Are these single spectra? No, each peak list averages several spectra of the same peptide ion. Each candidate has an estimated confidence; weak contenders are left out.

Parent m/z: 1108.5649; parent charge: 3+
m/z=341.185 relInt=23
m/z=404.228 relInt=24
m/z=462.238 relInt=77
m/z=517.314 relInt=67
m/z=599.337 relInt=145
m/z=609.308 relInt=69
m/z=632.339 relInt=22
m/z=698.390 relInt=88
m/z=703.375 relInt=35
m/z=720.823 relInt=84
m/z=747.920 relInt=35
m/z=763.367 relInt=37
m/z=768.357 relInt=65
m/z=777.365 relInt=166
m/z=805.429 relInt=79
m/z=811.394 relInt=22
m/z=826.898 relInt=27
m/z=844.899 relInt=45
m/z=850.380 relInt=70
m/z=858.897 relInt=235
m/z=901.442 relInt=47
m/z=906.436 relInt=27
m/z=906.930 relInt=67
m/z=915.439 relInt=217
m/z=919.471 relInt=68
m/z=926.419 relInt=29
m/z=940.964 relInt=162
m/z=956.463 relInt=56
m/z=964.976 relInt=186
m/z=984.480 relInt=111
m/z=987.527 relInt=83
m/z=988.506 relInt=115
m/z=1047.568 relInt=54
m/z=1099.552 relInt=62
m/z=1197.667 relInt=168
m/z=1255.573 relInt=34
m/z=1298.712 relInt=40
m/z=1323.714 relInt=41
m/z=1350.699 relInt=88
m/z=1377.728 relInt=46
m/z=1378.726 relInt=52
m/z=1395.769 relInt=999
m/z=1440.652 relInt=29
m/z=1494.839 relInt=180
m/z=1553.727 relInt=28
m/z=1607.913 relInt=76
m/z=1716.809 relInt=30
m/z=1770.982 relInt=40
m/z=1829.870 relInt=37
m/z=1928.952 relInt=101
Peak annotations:
404.228 → y3+
517.314 → y4+
632.339 → y5+
703.375 → y6+
987.527 → y9+
1197.667 → y11+
599.337 → y11++
1298.712 → y12+
1395.769 → y13+
698.390 → y13++
1494.839 → y14+
747.920 → y14++
1607.913 → y15+
1770.982 → y16+
811.394 → b7+
926.419 → b8+
1440.652 → b13+
720.823 → b13++
1553.727 → b14+
777.365 → b14++
858.897 → b15++
1829.870 → b16+
915.439 → b16++
1928.952 → b17+
964.976 → b17++
1378.726 → y13-NH3+
768.357 → b14-H2O++
850.380 → b15-NH3++
906.436 → b16-H2O++
906.930 → b16-NH3++
956.463 → b17-NH3++
462.238 → int(GQLY)
Proposed peptide: MKQHQSADNSQGQLYIVPTPIGNLADITQR
Confidence: high
Molecular formula: C142H231N43O47S
Protein: Ribosomal RNA small subunit methyltransferase I (rsmI, P67087)
Residues: 1-30
Organism: Escherichia coli

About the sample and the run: Species: Escherichia coli. The technique used to fragment the peptides was HCD.